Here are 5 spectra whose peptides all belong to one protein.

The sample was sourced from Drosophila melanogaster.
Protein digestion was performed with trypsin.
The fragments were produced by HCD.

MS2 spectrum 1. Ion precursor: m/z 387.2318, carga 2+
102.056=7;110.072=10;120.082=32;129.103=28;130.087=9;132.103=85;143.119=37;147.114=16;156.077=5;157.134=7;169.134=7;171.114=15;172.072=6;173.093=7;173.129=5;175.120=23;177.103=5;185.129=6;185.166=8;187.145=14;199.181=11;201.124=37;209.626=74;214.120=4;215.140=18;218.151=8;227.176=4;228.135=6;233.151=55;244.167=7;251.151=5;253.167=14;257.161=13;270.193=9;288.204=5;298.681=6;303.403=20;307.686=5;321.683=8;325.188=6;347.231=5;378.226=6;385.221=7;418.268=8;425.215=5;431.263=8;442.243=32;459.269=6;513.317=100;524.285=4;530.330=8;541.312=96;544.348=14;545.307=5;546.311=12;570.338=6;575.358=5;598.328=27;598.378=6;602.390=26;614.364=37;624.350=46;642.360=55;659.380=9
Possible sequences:
  LRDGVTL | fairly confident, 95%
Identified fragments: 132.10: y1; 233.15: y2; 270.19: b2; 385.22: b3; 442.24: b4; 541.31: b5; 642.36: b6; 321.68: b6++; 215.14: y2-H2O; 253.17: b2-NH3; 425.22: b4-NH3; 524.29: b5-NH3; 624.35: b6-H2O; 513.32: a5; 614.36: a6; 378.23: parent-H2O++

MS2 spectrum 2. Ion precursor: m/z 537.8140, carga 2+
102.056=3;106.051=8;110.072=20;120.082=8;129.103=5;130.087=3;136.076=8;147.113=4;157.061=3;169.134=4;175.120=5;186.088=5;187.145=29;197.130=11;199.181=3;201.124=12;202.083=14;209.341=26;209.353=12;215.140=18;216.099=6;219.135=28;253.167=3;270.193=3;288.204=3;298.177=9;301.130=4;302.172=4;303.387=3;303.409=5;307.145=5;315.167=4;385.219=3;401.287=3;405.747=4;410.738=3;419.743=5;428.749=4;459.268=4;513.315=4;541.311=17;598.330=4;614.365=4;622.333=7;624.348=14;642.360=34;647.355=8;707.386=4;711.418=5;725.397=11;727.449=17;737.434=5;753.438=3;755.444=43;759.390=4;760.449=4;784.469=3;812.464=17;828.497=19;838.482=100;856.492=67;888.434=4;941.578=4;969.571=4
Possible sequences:
  LRDGVTLTLS | confident, 99%
Identified fragments: 106.05: y1; 219.14: y2; 270.19: b2; 385.22: b3; 541.31: b5; 642.36: b6; 755.44: b7; 856.49: b8; 428.75: b8++; 969.57: b9; 201.12: y2-H2O; 302.17: y3-H2O; 253.17: b2-NH3; 624.35: b6-H2O; 737.43: b7-H2O; 838.48: b8-H2O; 419.74: b8-H2O++; 513.32: a5; 614.37: a6; 727.45: a7; 828.50: a8; 941.58: a9; 187.15: int TL-CO; 197.13: int TL-H2O; 215.14: int TL

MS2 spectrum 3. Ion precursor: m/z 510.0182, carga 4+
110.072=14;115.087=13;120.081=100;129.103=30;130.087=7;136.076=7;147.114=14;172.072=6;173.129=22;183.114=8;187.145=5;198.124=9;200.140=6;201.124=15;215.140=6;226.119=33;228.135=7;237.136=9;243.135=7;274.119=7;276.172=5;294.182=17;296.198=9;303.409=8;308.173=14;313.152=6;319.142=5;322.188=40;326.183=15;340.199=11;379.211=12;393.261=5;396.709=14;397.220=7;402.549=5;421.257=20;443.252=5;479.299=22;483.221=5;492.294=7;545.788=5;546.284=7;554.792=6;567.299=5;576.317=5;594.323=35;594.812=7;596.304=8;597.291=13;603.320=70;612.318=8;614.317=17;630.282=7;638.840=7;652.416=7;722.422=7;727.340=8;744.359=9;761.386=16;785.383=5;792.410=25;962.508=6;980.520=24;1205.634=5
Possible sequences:
  LSLEGNFAPQSGNKN[Deamidated]GKFK | confident, 99%
Identified fragments: 147.11: y1; 294.18: y2; 479.30: y4; 594.32: y5; 722.42: y6; 980.52: y9; 554.79: y10++; 1205.63: y11; 603.32: y11++; 402.55: y11+++; 638.84: y12++; 201.12: b2; 443.25: b4; 614.32: b6; 761.39: b7; 129.10: y1-H2O; 130.09: y1-NH3; 276.17: y2-H2O; 962.51: y9-H2O; 545.79: y10-H2O++; 546.28: y10-NH3++; 594.81: y11-NH3++; 183.11: b2-H2O; 296.20: b3-H2O; 596.30: b6-H2O; 597.29: b6-NH3; 744.36: b7-NH3; 173.13: a2; 172.07: int GN; 198.12: int PQ-CO; 215.14: int LE-CO; 226.12: int PQ; 243.14: int LE; 313.15: int PQS; 319.14: int GNF; 120.08: imm. F

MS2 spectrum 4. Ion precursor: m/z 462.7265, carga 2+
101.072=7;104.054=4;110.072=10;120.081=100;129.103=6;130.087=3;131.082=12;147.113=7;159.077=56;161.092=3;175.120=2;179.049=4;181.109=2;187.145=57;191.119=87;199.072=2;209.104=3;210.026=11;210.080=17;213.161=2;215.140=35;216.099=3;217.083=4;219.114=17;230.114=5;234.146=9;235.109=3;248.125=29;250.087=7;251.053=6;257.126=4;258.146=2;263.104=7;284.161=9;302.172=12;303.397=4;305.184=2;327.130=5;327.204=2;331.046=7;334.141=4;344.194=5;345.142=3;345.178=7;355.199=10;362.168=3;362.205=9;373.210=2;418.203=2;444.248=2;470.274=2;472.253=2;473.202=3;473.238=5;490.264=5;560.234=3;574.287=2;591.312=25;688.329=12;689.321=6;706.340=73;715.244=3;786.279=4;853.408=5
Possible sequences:
  AFDTQQSK | confident, 99%
Identified fragments: 147.11: y1; 234.15: y2; 362.21: y3; 490.26: y4; 591.31: y5; 706.34: y6; 853.41: y7; 219.11: b2; 334.14: b3; 129.10: y1-H2O; 130.09: y1-NH3; 344.19: y3-H2O; 345.18: y3-NH3; 472.25: y4-H2O; 473.24: y4-NH3; 574.29: y5-NH3; 688.33: y6-H2O; 418.20: y7-H2O++; 191.12: a2; 199.07: int DT-H2O; 216.10: int QS; 217.08: int DT; 230.11: int TQ; 235.11: int FD-CO; 257.13: int QQ; 263.10: int FD; 327.13: int DTQ-H2O; 345.14: int DTQ; 473.20: int DTQQ; 101.07: imm. Q; 120.08: imm. F

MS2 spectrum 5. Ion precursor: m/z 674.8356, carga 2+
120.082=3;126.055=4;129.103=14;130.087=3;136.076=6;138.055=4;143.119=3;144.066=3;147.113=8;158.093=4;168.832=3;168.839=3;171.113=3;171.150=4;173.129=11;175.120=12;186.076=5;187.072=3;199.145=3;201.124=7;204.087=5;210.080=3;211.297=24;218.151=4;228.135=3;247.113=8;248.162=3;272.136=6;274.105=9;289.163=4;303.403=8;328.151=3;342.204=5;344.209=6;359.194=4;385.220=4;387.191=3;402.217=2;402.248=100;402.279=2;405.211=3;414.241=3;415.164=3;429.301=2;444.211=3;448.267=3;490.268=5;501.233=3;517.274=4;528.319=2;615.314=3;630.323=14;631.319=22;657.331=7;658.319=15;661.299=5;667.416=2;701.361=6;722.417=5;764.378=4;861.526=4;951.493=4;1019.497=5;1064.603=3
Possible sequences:
  SLEGNFAPQSGNK | confident, 99%
Identified fragments: 147.11: y1; 405.21: y4; 630.32: y6; 701.36: y7; 1019.50: y10; 631.32: y12++; 201.12: b2; 387.19: b4; 501.23: b5; 129.10: y1-H2O; 130.09: y1-NH3; 173.13: a2; 359.19: a4; 120.08: imm. F

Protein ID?
Voltage-dependent anion-selective channel (porin, Q94920).

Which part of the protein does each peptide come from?
LSLEGNFAPQSGNKNGKFK (96-114), SLEGNFAPQSGNK (97-109), AFDTQQSK (155-162), LRDGVTL (250-256), LRDGVTLTLS (250-259).

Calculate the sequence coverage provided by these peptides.
Together they cover 37 out of 282 residues (13%).